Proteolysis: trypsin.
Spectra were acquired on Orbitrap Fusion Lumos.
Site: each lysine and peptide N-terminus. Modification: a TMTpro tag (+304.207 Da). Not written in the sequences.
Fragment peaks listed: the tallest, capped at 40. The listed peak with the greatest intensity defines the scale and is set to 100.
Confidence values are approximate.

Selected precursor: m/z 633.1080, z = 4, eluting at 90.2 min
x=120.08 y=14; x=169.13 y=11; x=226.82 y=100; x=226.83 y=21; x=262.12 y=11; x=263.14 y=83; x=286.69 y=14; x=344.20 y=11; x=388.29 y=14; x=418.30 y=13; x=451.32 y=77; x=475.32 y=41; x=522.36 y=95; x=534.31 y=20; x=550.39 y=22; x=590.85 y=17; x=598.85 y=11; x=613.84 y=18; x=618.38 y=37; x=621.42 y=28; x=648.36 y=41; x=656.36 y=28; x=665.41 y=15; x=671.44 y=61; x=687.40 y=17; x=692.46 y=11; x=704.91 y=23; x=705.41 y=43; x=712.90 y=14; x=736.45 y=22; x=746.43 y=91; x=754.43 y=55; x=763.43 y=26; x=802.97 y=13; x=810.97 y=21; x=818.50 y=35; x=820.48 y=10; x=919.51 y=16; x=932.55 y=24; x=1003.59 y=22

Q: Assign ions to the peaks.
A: 451.32 -> y1 | 705.41 -> b4 | 618.38 -> b3 | 818.50 -> b5 | 550.39 -> y2 | 736.45 -> y4 | 613.84 -> y8(2+) | 687.40 -> b4-H2O | 665.41 -> y3 | 120.08 -> immonium F | 418.30 -> b1

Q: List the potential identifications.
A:
#1 LAESLSEIGVPVFM[Oxidation]ADVK: 99%

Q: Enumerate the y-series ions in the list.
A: y1, y2, y3, y4 and y8.

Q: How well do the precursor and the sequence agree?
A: Computed m/z 633.1087, giving -1.1 ppm error.

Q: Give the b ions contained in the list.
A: b1, b3, b4 and b5.

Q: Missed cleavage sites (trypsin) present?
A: Zero.